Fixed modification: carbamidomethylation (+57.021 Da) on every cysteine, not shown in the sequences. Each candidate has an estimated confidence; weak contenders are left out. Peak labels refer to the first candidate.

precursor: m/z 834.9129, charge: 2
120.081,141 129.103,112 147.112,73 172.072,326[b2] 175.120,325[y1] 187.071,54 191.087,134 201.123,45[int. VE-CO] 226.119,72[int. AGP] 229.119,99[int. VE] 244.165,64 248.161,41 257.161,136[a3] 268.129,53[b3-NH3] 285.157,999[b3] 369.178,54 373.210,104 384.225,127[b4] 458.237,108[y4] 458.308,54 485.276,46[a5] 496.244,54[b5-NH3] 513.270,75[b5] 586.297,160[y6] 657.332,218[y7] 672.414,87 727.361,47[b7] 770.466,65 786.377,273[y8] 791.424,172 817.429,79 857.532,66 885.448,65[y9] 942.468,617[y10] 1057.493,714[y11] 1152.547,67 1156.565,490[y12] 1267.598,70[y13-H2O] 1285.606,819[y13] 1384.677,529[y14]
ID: NGLVEVDGVEAGAGPER (prob. 99%)
Modified residues: none; Elemental formula: C69H113N21O27; Monoisotopic mass: 1667.8115 Da; Precursor error: -0.1 ppm; Explained intensity: 83%; Backbone bonds with an ion: 12 of 16; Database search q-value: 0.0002; Observed mass: 1667.811 Da; Residues whose order the peaks leave open: N1-G2, G12-A13, G14-E16

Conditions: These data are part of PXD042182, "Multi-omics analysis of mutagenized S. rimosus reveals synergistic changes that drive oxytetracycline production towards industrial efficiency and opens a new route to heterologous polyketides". The sample derives from Streptomyces rimosus subsp. rimosus. Conditions of this sample: material: cells. Proteins were proteolysed with trypsin. Data were collected on Q Exactive HF. Charge deconvolution was applied to those fragments whose charge was readable.